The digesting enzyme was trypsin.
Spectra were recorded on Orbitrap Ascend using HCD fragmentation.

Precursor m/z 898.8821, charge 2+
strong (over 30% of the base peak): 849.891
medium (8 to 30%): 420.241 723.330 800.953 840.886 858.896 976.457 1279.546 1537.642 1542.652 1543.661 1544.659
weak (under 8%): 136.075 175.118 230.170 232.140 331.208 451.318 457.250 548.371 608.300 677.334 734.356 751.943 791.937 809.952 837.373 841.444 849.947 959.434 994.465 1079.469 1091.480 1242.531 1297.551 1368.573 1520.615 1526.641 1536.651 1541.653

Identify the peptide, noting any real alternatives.
1. (+304.21)-DGMDNQGGYGS(+79.97)VGR - 99%

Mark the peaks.
mz,ion
136.075,imm(Y)
175.118,y(1)
232.140,y(2)
331.208,y(3)
420.241,b(1)
457.250,y(5)-98
608.300,b(3)
677.334,y(7)-98
723.330,b(4)
734.356,y(8)-98
837.373,b(5)
849.891,precursor-98^2+
976.457,y(10)-98
1079.469,b(8)
1091.480,y(11)-98
1242.531,b(9)
1279.546,y(13)-98
1368.573,b(11)-98

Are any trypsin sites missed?
None present.

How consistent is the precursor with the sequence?
Calc. m/z 898.8833, error -1.4 ppm.

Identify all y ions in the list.
y1, y2 and y3.

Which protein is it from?
Heterogeneous nuclear ribonucleoprotein H3 (HNRNPH3, P31942), residues 288 to 301.